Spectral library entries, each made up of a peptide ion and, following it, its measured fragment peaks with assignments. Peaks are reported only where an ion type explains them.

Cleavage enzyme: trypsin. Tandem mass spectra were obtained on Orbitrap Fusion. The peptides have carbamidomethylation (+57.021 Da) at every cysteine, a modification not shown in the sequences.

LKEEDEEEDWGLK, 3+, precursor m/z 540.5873
159.092	44	immonium W
242.188	20	b2
260.196	51	y2
317.218	82	y3
500.271	16	b4
503.296	100	y4
615.305	20	b5
618.318	38	y5
747.370	24	y6
858.411	18	y7-18
Assignment confidence: near certain

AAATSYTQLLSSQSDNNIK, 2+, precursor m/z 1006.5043
173.092	9	int(AT)
226.118	12	int(AAT-18)
228.135	7	int(NI)
230.114	12	int(TQ)
244.128	15	int(AAT)
251.103	8	int(SY)
315.167	26	b4
384.185	14	b5-18
471.257	9	y4-17
488.282	33	y4
690.343	47	y6
794.368	10	b8
801.368	12	y7-17
905.436	38	y8
992.470	100	y9
1105.549	82	y10
1329.653	12	y12-17
1346.692	30	y12
1447.731	41	y13
Assignment confidence: very likely

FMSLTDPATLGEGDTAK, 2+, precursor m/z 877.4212
129.102	10	y1-18
147.112	10	y1
201.123	27	y2-17
251.120	56	a2
279.116	30	b2
302.170	9	y3-17
348.136	42	b3-18
366.147	33	b3
491.247	10	y5
677.308	49	y7
891.442	14	y9
1059.530	100	y11
1174.561	28	y12
1275.597	30	y13
Assignment confidence: near certain